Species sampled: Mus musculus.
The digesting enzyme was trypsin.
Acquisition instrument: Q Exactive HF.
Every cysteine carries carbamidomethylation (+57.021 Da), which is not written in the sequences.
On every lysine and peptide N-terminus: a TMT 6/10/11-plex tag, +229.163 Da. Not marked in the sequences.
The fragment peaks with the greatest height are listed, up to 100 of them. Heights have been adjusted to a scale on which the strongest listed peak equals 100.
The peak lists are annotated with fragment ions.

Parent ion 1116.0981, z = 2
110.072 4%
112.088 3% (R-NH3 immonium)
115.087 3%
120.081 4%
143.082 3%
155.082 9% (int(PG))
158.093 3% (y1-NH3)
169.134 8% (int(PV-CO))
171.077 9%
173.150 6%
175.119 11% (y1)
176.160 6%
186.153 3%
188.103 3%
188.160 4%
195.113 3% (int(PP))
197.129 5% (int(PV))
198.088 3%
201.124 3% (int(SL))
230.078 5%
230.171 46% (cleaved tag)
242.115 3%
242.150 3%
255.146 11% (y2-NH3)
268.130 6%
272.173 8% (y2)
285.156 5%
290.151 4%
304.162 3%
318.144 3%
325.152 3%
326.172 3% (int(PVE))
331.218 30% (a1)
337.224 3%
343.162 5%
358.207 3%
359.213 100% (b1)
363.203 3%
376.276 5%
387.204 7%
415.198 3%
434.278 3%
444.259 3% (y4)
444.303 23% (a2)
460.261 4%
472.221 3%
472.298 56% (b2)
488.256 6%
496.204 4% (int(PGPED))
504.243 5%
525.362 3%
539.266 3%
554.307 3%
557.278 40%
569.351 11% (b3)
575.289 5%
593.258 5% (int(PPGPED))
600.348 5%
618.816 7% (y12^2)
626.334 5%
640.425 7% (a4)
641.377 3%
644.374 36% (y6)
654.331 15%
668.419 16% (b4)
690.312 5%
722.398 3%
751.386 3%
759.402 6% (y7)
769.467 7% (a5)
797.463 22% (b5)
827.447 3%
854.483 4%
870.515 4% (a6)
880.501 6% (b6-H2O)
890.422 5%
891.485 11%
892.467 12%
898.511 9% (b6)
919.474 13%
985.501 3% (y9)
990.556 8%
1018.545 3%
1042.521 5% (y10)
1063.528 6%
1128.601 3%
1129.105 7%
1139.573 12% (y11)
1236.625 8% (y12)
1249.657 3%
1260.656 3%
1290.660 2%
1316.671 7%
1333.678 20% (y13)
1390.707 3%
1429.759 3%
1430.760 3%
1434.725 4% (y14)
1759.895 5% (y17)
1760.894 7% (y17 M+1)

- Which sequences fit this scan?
  ELPVETPPPGPEDSLATPR, 0.99